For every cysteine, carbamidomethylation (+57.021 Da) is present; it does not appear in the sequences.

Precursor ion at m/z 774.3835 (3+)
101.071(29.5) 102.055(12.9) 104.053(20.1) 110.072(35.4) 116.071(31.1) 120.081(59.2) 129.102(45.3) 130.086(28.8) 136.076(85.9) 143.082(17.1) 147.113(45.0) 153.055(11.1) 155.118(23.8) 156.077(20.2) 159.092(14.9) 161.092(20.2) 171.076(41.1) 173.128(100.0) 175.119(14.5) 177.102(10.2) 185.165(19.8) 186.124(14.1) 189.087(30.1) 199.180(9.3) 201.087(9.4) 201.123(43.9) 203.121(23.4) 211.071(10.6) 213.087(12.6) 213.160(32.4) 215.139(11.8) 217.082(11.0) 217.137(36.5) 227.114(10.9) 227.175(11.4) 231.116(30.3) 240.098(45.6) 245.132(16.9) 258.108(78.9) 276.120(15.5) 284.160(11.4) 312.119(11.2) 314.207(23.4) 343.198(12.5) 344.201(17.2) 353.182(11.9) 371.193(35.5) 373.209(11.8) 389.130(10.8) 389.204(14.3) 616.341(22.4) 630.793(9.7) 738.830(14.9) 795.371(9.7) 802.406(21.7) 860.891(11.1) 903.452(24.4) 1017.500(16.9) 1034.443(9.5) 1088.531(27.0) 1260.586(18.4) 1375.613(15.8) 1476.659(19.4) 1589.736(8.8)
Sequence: STSILVMLTDGDANTGESRPEK
Certainty: 0.99
Modifications: none
Elemental formula: C95H161N27O38S
Monoisotopic mass: 2320.1217 Da
Explained intensity: 44%
Protein: Inter-alpha-trypsin inhibitor heavy chain H3 (Itih3, Q63416)
Residues: 386-407
Precursor neutral mass: 2320.129 Da
Peak identities:
Imm-E: 102.055
Imm-M: 104.053
y1-H2O: 129.102
y1-NH3: 130.086
y1: 147.113
a2: 161.092
b2-H2O: 171.076
b2: 189.087
b3-H2O: 258.108
b3: 276.120
internal SIL: 314.207
internal LVM: 344.201
b4-H2O: 371.193
y3: 373.209
internal TDGD: 389.130
b4: 389.204
y5: 616.341
y12++: 630.793
y14++: 738.830
y15++: 795.371
y7: 802.406
y16++: 860.891
y8: 903.452
y9: 1017.500
y10: 1088.531
y12: 1260.586
y13: 1375.613
y14: 1476.659
y15: 1589.736

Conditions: Species sampled: Rattus norvegicus. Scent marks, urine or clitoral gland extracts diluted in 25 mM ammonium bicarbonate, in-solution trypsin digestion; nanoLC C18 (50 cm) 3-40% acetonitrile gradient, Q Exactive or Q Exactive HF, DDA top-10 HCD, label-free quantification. Sample details: method: nanoLC-MS/MS, data-dependent acquisition, label-free. The sample was digested using trypsin.